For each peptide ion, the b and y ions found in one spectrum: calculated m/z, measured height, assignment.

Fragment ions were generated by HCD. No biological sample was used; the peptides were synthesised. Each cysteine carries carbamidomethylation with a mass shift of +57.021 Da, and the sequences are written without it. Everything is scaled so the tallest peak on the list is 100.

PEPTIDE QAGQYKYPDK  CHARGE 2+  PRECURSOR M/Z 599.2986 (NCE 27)
147.113 41 y1
200.103 25 b2
257.124 16 b3
262.140 16 y2
359.193 100 y3
385.183 7 b4
407.211 3 y6++
499.751 24 y8++
522.256 47 y4
526.246 14 b9++
535.269 31 y9++
548.246 6 b5
650.351 21 y5
676.341 6 b6
813.414 35 y6
839.405 18 b7
936.457 3 b8
941.473 7 y7
998.494 52 y8
1051.484 15 b9
1069.531 12 y9

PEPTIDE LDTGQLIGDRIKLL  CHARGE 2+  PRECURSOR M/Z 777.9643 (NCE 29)
132.102 1 y1
229.118 21 b2
245.186 15 y2
330.166 11 b3
373.281 18 y3
387.187 6 b4
486.365 3 y4
515.246 35 b5
520.845 2 y9++
535.285 5 b10++
584.874 6 y10++
591.828 3 b11++
613.385 15 y11++
628.330 37 b6
642.466 18 y5
655.875 30 b12++
663.909 75 y12++
712.417 93 b13++
721.422 23 y13++
741.414 15 b7
757.493 10 y6
814.515 100 y7
913.463 3 b9
927.599 66 y8
1040.683 40 y9
1069.564 7 b10
1168.741 9 y10
1182.648 16 b11
1225.763 12 y11
1310.743 11 b12
1326.810 5 y12
1441.837 2 y13

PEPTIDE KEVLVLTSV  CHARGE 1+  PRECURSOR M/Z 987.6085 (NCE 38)
205.118 15 y2
258.145 88 b2
357.213 100 b3
470.297 96 b4
569.366 58 b5
682.450 12 b6

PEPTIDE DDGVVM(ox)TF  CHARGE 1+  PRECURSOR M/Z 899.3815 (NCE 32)
166.086 52 y1
231.061 15 b2
267.134 11 y2
288.083 100 b3
387.151 84 b4
414.169 30 y3
486.219 21 b5
513.238 7 y4
633.255 5 b6